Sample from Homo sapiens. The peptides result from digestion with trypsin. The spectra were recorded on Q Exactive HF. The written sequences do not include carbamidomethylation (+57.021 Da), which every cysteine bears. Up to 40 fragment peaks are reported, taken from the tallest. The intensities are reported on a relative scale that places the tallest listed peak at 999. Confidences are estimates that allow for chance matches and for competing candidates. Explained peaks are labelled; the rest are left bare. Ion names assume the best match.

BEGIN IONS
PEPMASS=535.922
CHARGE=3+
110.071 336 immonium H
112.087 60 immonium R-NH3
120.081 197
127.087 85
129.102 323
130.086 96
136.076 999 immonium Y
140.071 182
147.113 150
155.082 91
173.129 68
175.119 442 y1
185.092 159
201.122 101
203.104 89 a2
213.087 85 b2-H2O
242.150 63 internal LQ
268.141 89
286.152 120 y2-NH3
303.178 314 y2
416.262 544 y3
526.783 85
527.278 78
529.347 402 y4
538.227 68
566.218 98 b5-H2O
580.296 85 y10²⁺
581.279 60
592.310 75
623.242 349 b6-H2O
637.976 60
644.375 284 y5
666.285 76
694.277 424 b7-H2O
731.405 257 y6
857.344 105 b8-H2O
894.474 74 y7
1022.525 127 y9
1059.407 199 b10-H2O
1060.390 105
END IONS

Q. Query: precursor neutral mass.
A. The neutral mass is 1604.744 Da, from (m/z − 1.00728) × 3.

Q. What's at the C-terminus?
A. It is arginine (R).

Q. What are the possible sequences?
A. ETSEHGAYSDLLQR
Certainty: very high, 99%

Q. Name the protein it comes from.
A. Isoform 3 of Dystonin (DST, Q03001-3), residues 1112 to 1125.

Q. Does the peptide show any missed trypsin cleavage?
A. It has none.

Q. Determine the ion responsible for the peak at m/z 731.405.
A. Ion y6 is the peak at m/z 731.405: the last 6 residues (SDLLQR), charge 1+.

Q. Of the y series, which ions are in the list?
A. y1, y2, y3, y4, y5, y6, y7, y9 and y10.